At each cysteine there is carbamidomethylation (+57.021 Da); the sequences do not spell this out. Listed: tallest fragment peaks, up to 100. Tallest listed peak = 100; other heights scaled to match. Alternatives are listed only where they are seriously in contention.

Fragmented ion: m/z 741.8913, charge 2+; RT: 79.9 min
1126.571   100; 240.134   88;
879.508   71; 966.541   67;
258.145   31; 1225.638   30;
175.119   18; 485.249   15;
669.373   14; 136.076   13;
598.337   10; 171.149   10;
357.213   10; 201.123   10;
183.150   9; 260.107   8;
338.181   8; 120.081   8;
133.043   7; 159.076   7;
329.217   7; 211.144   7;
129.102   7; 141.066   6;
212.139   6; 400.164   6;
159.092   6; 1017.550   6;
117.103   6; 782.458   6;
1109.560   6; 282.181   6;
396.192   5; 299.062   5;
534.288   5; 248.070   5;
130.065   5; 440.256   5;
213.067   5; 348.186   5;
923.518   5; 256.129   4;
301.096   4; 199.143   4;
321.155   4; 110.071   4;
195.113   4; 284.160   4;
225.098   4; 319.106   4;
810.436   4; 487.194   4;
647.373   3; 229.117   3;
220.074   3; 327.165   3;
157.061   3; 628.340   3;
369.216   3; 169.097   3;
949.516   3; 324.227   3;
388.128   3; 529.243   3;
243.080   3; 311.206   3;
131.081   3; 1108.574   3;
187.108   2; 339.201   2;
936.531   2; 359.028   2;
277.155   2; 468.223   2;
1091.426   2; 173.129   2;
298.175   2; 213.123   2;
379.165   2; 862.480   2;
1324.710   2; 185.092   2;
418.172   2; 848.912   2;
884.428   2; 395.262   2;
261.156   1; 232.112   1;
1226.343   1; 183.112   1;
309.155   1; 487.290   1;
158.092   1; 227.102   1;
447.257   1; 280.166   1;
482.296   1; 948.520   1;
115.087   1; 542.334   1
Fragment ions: 175.119 y1, 338.181 y2, 485.249 y3, 598.337 y4, 669.373 y5, 782.458 y6, 879.508 y7, 440.256 y7++, 966.541 y8, 1126.571 y9, 1225.638 y10, 1324.710 y11, 159.076 b2, 258.145 b3, 357.213 b4, 158.092 y1-NH3, 321.155 y2-NH3, 468.223 y3-NH3, 862.480 y7-NH3, 949.516 y8-NH3, 141.066 b2-H2O, 240.134 b3-H2O, 339.201 b4-H2O, 131.081 a2, 329.217 a4, 171.149 internal-VV-CO, 173.129 internal-TV-CO, 183.112 internal-TV-H2O, 183.150 internal-PI-CO, 185.092 internal-SP, 199.143 internal-VV, 201.123 internal-TV, 211.144 internal-PI, 220.074 internal-CS-CO, 232.112 internal-VC-CO, 248.070 internal-CS, 260.107 internal-VC, 280.166 internal-SPI-H2O, 282.181 internal-PIA, 298.175 internal-SPI, 369.216 internal-SPIA, 395.262 internal-PIAL, 542.334 internal-PIALF, 120.081 F immonium, 133.043 C(cam) immonium, 136.076 Y immonium
Possible peptides: {"GTVVCSPIALFYR": 0.99}
Molecular formula: C68H107N17O18S
Calculated monoisotopic mass: 1481.7701 Da
Error: -1.4 ppm
Matched intensity: 78%
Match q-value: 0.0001
Protein's organism: Dreissena polymorpha
Observed mass: 1481.768 Da
Order not fixed by the main ion series: G1-T2

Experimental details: This one is from Dreissena polymorpha. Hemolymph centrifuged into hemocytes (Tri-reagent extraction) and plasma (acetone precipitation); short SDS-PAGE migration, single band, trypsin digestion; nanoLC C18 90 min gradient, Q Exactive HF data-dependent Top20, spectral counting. Proteins were proteolysed with trypsin. Acquired on Q Exactive HF.